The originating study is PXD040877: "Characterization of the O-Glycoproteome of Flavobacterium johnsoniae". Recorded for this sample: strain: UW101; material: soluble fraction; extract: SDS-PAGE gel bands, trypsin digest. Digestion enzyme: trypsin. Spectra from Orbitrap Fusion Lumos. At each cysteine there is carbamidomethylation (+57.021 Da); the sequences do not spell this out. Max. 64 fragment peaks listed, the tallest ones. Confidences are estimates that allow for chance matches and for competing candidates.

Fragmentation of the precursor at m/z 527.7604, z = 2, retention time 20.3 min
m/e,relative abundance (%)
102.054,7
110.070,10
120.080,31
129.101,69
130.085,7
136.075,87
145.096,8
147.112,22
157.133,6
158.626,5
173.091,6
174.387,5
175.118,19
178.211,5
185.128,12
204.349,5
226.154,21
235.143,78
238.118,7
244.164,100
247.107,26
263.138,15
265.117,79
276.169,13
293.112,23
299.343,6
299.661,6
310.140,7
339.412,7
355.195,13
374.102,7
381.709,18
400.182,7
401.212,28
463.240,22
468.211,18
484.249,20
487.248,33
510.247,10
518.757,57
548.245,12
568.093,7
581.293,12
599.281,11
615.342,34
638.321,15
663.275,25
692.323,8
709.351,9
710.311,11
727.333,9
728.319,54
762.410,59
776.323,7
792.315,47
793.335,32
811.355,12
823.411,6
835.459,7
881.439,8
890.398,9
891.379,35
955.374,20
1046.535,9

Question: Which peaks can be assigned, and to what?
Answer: y1 +K 147.11 | y2 +P 244.16 | y4 +NE 487.25 | y5 +K 615.34 | y6 +F 762.41 | y6^2+ 381.71 | y7^2+ +Y 463.24 | b2 +EY 293.11 | b6 811.36 | y1-H2O 129.10 | y1-NH3 130.09 | y2-H2O 226.15 | y3-H2O 355.20 | y5-NH3^2+ 299.66 | b7-H2O 890.40 | b7-NH3 891.38 | a1 102.05 | a2 265.12 | parent-H2O^2+ 518.76 | internal FK 276.17 | immonium F 120.08 | immonium Y 136.08

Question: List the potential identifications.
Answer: EYFKNEPK
Match confidence: 0.99

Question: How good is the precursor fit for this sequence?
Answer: With a calculated m/z of 527.7638, the error comes to -6.5 ppm.

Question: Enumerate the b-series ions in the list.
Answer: b2 and b6.

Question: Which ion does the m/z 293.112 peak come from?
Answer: The peak at m/z 293.112 is the ion b2, which here means the first 2 residues (EY), charge 1+.